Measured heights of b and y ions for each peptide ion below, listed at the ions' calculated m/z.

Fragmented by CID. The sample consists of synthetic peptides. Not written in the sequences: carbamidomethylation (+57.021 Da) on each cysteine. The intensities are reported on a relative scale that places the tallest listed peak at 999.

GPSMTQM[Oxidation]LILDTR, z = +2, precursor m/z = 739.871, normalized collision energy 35
242.114	30	b3
276.167	749	y2
373.154	60	b4
391.194	360	y3
439.244	20	y7++
474.202	40	b5
503.273	20	y8++
504.278	739	y4
553.797	40	y9++
602.260	60	b6
617.362	440	y5
619.318	130	y10++
662.834	60	y11++
711.360	220	y12++
730.446	999	y6
749.296	20	b7
862.380	110	b8
877.481	290	y7
975.464	420	b9
1005.540	310	y8
1088.548	340	b10
1106.587	430	y9
1203.575	549	b11
1237.628	120	y10
1304.622	50	b12
1324.660	60	y11

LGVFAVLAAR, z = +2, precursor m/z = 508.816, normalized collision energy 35
171.113	40	b2
175.119	60	y1
246.156	290	y2
270.181	220	b3
317.193	619	y3
374.229	30	y7++
417.250	180	b4
423.763	220	y8++
430.277	779	y4
452.274	20	y9++
488.287	400	b5
529.346	749	y5
587.355	430	b6
600.383	719	y6
700.439	420	b7
747.451	999	y7
771.476	270	b8
842.513	70	b9
846.520	100	y8
903.541	90	y9

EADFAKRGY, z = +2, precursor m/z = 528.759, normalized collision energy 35
182.081	130	y1
201.087	40	b2
239.103	30	y2
262.153	10	y4++
297.672	230	y5++
316.114	110	b3
371.206	999	y6++
395.204	330	y3
409.711	80	b7++
428.719	899	y7++
438.222	440	b8++
463.182	60	b4
464.238	719	y8++
523.299	320	y4
534.219	20	b5
594.336	559	y5
741.404	410	y6
818.416	20	b7
856.431	220	y7
875.437	80	b8

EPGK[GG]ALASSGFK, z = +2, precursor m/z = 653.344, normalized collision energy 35
294.181	30	y2
351.203	70	y3
438.235	160	y4
506.757	10	b10++
511.785	60	y9++
525.267	450	y5
526.262	80	b4
540.296	999	y10++
580.291	30	b11++
588.822	170	y11++
596.304	709	y6
597.299	120	b5
709.388	420	y7
710.383	100	b6
780.425	919	y8
781.420	200	b7
868.452	10	b8
1022.563	10	y9
1079.584	40	y10
1159.574	20	b11

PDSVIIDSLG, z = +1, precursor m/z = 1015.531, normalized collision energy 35
300.119	20	b3
399.187	60	b4
504.266	20	y5
512.271	260	b5
617.350	50	y6
625.356	360	b6
740.383	619	b7
803.451	20	y8
827.415	559	b8
940.499	999	b9

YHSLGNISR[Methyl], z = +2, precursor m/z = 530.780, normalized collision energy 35
276.167	10	y2
301.130	679	b2
388.162	100	b3
389.251	20	y3
449.249	170	y8++
501.246	40	b4
503.294	30	y4
558.267	10	b5
560.315	160	y5
673.399	170	y6
760.431	999	y7
785.394	20	b7
872.426	20	b8

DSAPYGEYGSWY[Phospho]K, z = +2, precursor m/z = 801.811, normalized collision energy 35
390.142	40	y2
534.219	10	b5
576.222	30	y3
591.241	10	b6
616.737	20	y9++
663.254	50	y4
665.263	999	y10++
700.782	220	y11++
720.275	110	y5
744.298	70	y12++
883.339	110	y6
940.368	20	b9
1012.381	30	y7
1027.400	20	b10
1069.403	110	y8
1213.480	20	b11
1232.466	30	y9
1329.519	100	y10
1456.509	10	b12

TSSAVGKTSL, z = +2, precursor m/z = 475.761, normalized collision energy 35
189.087	153	b2
219.134	83	y2
276.119	14	b3
302.687	42	y6++
320.182	42	y3
347.156	139	b4
381.721	97	y8++
410.214	208	b9++
425.237	55	y9++
446.225	458	b5
448.277	97	y4
503.246	28	b6
505.298	999	y5
604.366	444	y6
631.341	83	b7
675.404	153	y7
732.389	97	b8
762.436	389	y8
819.421	208	b9

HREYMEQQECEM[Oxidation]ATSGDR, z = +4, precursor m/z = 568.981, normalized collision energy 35
175.119	54	y1
268.127	108	y5++
290.146	54	y2
294.167	27	b2
303.646	27	y6++
347.167	270	y3
359.160	81	b5++
368.163	135	b8+++
377.163	108	y7++
411.177	81	b9+++
423.210	162	b3
434.199	621	y4
441.685	54	y8++
464.520	108	b10+++
487.711	405	b7++
507.535	135	b11+++
521.700	54	y9++
535.247	513	y5
551.740	486	b8++
556.546	999	b12+++
580.225	162	b13+++
606.284	432	y6
613.908	783	b14+++
616.262	567	b9++
642.919	54	b15+++
696.277	405	b10++
717.314	54	b5
753.320	135	y7
760.798	540	b11++
834.316	459	b12++
846.356	54	b6
869.835	270	b13++
882.362	54	y8
920.358	54	b14++

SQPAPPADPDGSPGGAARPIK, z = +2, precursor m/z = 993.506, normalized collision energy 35
384.188	20	b4
611.831	30	y13++
649.330	10	b7
764.357	210	b8
801.915	859	y17++
815.384	30	b18++
861.410	20	b9
866.521	60	y9
885.960	549	y19++
920.453	20	b20++
949.990	20	y20++
953.553	20	y10
976.437	180	b10
1010.574	300	y11
1120.491	30	b12
1222.654	999	y13
1337.681	40	y14
1408.718	10	y15
1505.771	40	y16
1602.823	180	y17
1629.762	20	b18
1770.913	30	y19

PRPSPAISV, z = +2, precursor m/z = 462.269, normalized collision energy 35
205.118	539	y2
254.161	100	b2
303.672	20	b6++
318.202	50	y3
360.214	310	b7++
389.239	50	y4
403.730	879	b8++
413.743	90	y8++
438.246	40	b4
486.292	30	y5
535.299	10	b5
606.336	250	b6
670.377	100	y7
719.420	999	b7
806.452	70	b8

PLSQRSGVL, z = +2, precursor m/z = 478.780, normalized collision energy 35
211.144	210	b2
231.170	20	y2
291.672	30	b5++
298.176	40	b3
335.188	20	b6++
363.698	100	b7++
375.224	20	y4
413.233	619	b8++
426.235	20	b4
430.253	20	y8++
531.325	70	y5
582.336	80	b5
659.383	90	y6
669.368	20	b6
726.389	80	b7
746.416	999	y7
825.458	100	b8
859.500	130	y8

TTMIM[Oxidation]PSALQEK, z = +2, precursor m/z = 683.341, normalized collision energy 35
276.155	20	y2
334.143	50	b3
386.714	10	y7++
404.214	30	y3
447.227	90	b4
460.231	30	y8++
517.298	150	y4
582.294	410	y10++
588.335	30	y5
594.263	250	b5
632.817	30	y11++
675.367	110	y6
772.420	999	y7
778.347	10	b7
849.384	30	b8
919.455	539	y8
962.469	30	b9
1032.539	190	y9
1090.527	40	b10
1163.580	70	y10
1219.570	30	b11

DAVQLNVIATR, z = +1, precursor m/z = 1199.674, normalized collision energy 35
460.288	20	y4
527.282	20	b5
559.356	20	y5
641.325	30	b6
673.399	20	y6
740.394	80	b7
786.483	30	y7
853.478	20	b8
914.542	10	y8
924.515	20	b9
1013.610	20	y9
1084.647	999	y10